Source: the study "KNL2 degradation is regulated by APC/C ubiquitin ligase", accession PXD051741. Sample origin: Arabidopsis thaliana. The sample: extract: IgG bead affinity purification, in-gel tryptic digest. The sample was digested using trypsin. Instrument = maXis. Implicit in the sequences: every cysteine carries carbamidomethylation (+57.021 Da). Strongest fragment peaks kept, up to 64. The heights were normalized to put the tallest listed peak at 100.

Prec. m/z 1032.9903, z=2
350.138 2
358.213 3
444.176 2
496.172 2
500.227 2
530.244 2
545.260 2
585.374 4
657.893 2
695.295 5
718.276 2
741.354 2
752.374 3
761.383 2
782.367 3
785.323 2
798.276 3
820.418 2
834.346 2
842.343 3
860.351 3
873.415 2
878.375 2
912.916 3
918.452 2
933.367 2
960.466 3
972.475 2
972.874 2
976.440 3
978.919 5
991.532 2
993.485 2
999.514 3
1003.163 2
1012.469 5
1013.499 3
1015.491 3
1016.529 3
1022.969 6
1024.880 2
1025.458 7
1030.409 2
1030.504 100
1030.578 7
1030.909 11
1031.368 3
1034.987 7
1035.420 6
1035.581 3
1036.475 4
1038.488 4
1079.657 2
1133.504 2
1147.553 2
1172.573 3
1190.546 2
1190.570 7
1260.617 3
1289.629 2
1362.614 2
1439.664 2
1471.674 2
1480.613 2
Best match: MLAETSATSSSPSDDVKPGGK
Chance of being right: 60%
Observed mass: 2063.966 Da
Matched peaks:
350.138 2 ?
358.213 3 y4
444.176 2 ?
496.172 2 ?
500.227 2 ?
530.244 2 ?
545.260 2 ?
585.374 4 y6
657.893 2 ?
695.295 5 ?
718.276 2 ?
741.354 2 ?
752.374 3 ?
761.383 2 ?
782.367 3 ?
785.323 2 ?
798.276 3 ?
820.418 2 ?
834.346 2 ?
842.343 3 ?
860.351 3 ?
873.415 2 ?
878.375 2 ?
912.916 3 ?
918.452 2 ?
933.367 2 ?
960.466 3 ?
972.475 2 ?
972.874 2 ?
976.440 3 ?
978.919 5 ?
991.532 2 ?
993.485 2 ?
999.514 3 y10
1003.163 2 ?
1012.469 5 ?
1013.499 3 ?
1015.491 3 ?
1016.529 3 ?
1022.969 6 ?
1024.880 2 ?
1025.458 7 ?
1030.409 2 ?
1030.504 100 ?
1030.578 7 ?
1030.909 11 ?
1031.368 3 ?
1034.987 7 ?
1035.420 6 ?
1035.581 3 ?
1036.475 4 ?
1038.488 4 ?
1079.657 2 ?
1133.504 2 ?
1147.553 2 ?
1172.573 3 ?
1190.546 2 ?
1190.570 7 ?
1260.617 3 y13
1289.629 2 ?
1362.614 2 ?
1439.664 2 ?
1471.674 2 ?
1480.613 2 b15